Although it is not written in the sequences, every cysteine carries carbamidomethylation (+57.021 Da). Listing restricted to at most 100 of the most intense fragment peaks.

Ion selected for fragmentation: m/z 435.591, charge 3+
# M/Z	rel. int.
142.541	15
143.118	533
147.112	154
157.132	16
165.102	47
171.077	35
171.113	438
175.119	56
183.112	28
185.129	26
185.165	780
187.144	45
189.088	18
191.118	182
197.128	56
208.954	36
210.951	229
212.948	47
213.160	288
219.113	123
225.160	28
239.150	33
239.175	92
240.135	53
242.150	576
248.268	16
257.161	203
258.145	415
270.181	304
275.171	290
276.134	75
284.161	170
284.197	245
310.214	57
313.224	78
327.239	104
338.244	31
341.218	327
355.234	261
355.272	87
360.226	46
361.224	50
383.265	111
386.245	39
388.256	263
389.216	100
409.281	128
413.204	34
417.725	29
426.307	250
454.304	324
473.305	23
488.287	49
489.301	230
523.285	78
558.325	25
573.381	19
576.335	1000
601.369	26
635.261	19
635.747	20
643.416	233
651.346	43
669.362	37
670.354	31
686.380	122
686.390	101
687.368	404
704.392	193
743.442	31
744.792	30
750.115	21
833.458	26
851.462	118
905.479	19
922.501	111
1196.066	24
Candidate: VLGLAFQSTLQK
Assignment confidence: 99%
Also possible: nothing close
Elemental formula: C60H101N15O17; Explained intensity: 76%; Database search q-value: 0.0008; Source protein: Probable methylcrotonoyl-CoA carboxylase beta chain, mitochondrial (mccc-2, P34385); Location: 585-596; Species: Caenorhabditis elegans; Measured neutral mass: 1303.751 Da
Labelled peaks: 143.118 is int(LG-CO), 147.112 is y1, 157.132 is int(LA-CO), 171.077 is int(ST-H2O), 171.113 is int(LG), 185.129 is int(LA), 185.165 is a2, 189.088 is int(ST), 191.118 is int(AF-CO), 213.160 is b2, 219.113 is int(AF), 242.150 is int(LQ), 257.161 is y2-H2O, 258.145 is y2-NH3, 270.181 is b3, 275.171 is y2, 276.134 is int(FQ), 284.197 is int(LGL), 355.234 is int(LGLA), 355.272 is a4, 383.265 is b4, 388.256 is y3, 389.216 is int(GLAF), 417.725 is y7-NH3^2, 426.307 is a5, 454.304 is b5, 489.301 is y4, 558.325 is y5-H2O, 576.335 is y5, 601.369 is b6, 686.380 is y6-H2O, 687.368 is y6-NH3, 704.392 is y6, 833.458 is y7-H2O, 851.462 is y7, 905.479 is y8-NH3, 922.501 is y8

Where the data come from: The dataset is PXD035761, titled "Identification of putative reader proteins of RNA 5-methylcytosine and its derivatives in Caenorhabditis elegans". Organism: Caenorhabditis elegans. Sample conditions: material: whole worm lysate, RNA bait pulldown; time: gravid adult; medium: NGM plates with E. coli HB101. Proteins were proteolysed with trypsin. Instrument used: Q Exactive. These are deconvoluted peaks, so an ion of higher charge, the precursor included, can appear at its 1+ m/z.